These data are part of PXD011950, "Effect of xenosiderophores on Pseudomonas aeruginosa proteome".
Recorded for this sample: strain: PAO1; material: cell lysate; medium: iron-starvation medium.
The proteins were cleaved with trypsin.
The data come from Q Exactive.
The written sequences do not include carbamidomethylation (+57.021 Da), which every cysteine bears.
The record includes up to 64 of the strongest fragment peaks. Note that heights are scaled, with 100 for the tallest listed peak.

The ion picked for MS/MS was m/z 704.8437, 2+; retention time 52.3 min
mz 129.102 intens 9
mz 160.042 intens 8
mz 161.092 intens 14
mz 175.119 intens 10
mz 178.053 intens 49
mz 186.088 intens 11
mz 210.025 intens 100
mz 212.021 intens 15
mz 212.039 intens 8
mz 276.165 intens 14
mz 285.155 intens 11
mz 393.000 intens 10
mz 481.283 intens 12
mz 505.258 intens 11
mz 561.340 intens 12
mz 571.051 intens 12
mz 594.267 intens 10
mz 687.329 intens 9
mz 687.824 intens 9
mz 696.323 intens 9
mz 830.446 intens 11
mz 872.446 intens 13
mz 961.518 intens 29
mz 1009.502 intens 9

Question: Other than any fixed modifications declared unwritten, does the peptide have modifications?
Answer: No.

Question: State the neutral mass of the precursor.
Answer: It is 1407.673 Da, since (m/z − 1.00728) × 2 gives that value.

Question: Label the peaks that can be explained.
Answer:
175.119 y1 +R
276.165 y2 +T
872.446 y8
1009.502 y9 +H
505.258 y9++
186.088 b2 +NA
285.155 b3 +V
594.267 b6 +DHG
696.323 p-NH3++

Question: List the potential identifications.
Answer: NAVDHGIEAPETR 0.99

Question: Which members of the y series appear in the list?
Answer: y1, y2, y8 and y9.

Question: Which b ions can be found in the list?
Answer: b2, b3 and b6.

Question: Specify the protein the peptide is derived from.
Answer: Chemotaxis protein CheA (wspE, Q9HXT7), residues 355 to 367.

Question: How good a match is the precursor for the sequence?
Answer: Theoretical m/z 704.8444; mass error -1.0 ppm.